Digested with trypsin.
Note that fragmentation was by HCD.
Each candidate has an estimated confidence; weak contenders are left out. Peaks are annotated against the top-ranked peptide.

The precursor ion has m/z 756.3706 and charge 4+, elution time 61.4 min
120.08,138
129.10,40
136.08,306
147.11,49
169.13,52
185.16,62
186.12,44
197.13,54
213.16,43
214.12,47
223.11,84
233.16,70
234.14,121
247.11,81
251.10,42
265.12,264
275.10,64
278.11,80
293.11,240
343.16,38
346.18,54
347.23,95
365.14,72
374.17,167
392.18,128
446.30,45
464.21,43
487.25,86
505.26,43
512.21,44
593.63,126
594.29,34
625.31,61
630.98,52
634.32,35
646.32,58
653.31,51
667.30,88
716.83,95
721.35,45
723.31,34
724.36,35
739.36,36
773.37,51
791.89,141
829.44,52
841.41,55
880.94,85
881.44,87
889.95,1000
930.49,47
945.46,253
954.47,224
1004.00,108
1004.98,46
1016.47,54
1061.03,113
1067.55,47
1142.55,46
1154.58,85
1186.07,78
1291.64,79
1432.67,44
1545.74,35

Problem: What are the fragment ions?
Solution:
m/z 889.95: y15++
m/z 136.08: imm Y
m/z 265.12: a2
m/z 945.46: y16-H2O++
m/z 293.11: b2
m/z 954.47: y16++
m/z 374.17: b3-H2O
m/z 791.89: y13++
m/z 120.08: imm F
m/z 392.18: b3
m/z 593.63: y15+++
m/z 234.14: y2
m/z 1061.03: y18++
m/z 1004.00: y17++
m/z 347.23: y3
m/z 881.44: y15-NH3++
m/z 487.25: b4-H2O
m/z 880.94: y15-H2O++
m/z 1154.58: y10
m/z 223.11: int(SY-CO)
m/z 278.11: int(YN)
m/z 1291.64: y11
m/z 1186.07: y20++
m/z 365.14: int(SYN)
m/z 275.10: b2-H2O
m/z 185.16: int(VL-CO)
m/z 625.31: int(PVYQH)
m/z 646.32: y11++
m/z 841.41: y14++
m/z 1016.47: b8
m/z 197.13: int(PV)
m/z 169.13: int(PV-CO)
m/z 829.44: y7
m/z 147.11: y1
m/z 1067.55: y9
m/z 930.49: y8
m/z 214.12: int(NV)
m/z 1142.55: y19++
m/z 446.30: y4
m/z 721.35: b6-H2O
m/z 512.21: int(FSYN)
m/z 186.12: int(NV-CO)
m/z 505.26: b4
m/z 213.16: int(VL)
m/z 464.21: int(SYNV)
m/z 251.10: int(SY)
m/z 129.10: y1-H2O
m/z 343.16: int(NVE)
m/z 739.36: b6
m/z 634.32: b5-H2O

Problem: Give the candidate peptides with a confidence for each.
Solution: EYVLFSYNVEPVYQHSHTGYYVLSK
Assignment confidence: near certain, 99%